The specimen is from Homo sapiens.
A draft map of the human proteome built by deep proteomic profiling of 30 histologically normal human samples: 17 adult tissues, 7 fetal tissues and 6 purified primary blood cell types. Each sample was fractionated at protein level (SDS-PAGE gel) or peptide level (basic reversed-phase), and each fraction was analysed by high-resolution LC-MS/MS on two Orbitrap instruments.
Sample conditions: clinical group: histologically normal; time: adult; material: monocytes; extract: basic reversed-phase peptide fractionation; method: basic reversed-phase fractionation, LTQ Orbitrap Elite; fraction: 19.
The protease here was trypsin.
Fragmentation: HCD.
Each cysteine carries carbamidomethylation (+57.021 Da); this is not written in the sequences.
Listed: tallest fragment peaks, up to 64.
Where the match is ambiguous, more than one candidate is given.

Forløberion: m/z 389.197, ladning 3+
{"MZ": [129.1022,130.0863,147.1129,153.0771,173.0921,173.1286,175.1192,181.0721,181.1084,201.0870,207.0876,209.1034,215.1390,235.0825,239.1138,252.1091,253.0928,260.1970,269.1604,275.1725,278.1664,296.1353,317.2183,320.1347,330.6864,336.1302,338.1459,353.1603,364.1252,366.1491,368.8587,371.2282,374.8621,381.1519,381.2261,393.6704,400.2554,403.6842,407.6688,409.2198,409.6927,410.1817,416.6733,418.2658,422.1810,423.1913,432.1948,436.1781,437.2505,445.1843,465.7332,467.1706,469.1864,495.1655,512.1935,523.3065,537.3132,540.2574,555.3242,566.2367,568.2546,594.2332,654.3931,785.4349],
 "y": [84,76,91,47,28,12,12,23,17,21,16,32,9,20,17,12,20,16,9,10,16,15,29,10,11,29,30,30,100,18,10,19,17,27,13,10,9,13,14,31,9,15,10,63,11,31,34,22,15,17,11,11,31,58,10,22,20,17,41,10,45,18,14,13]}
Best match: (carb)-HAEMVHTGLK
Confidence: secure, 99%
Close rivals: none in contention
Chemical formula: C49H80N16O15S | Theoretical neutral mass: 1164.5710 Da | Cleavages seen: 9 of 9 | From protein: Adenylyl cyclase-associated protein 1 (CAP1, Q01518) | Protein positions: 72-81 | Taxon: Homo sapiens | Neutral mass: 1164.569 Da
Marked peaks:
y(1): 147.1129
y(1)-H2O: 129.1022
y(1)-NH3: 130.0863
y(4): 418.2658
a(1): 153.0771
y(5): 555.3242
internal HTGL: 409.2198
a(3): 353.1603
y(3): 317.2183
b(3): 381.1519
b(1): 181.0721
y(5)-H2O: 537.3132
y(5)++: 278.1664
y(2): 260.1970
internal HTG: 296.1353
y(6): 654.3931
y(7): 785.4349
b(2): 252.1091
b(4): 512.1935
y(5)-H2O++: 269.1604
y(4)-H2O: 400.2554